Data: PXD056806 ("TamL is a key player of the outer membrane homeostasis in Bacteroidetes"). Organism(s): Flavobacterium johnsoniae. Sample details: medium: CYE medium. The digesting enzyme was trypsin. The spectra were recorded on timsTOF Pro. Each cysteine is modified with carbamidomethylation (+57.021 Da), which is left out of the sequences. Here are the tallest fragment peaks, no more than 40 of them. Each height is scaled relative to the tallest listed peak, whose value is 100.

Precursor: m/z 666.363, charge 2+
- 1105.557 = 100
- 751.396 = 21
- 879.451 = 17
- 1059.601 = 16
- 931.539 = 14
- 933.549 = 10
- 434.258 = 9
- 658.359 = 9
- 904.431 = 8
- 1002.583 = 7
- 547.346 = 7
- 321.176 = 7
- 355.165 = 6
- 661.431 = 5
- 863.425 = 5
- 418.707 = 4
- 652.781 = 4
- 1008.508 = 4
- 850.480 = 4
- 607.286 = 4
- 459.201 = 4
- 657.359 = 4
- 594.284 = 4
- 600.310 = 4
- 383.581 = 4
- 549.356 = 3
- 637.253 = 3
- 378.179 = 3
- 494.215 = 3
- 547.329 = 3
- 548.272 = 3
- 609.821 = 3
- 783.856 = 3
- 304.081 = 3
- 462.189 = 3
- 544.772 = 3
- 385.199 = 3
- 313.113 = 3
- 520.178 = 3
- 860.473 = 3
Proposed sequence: LIPEQPSYSLGK (90%)
Modifications: none | Formula: C61H98N14O19 | Share of listed intensity explained: 47% | Bonds covered: 5 of 11 | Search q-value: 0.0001 | Measured neutral mass: 1330.711 Da | Stretches of unproven order: P6-K12
Peaks accounted for:
544.77 y10-NH3²⁺
548.27 int. PSYSL
609.82 y11²⁺
657.36 precursor-H2O²⁺
751.40 y7
879.45 y8
1008.51 y9
1105.56 y10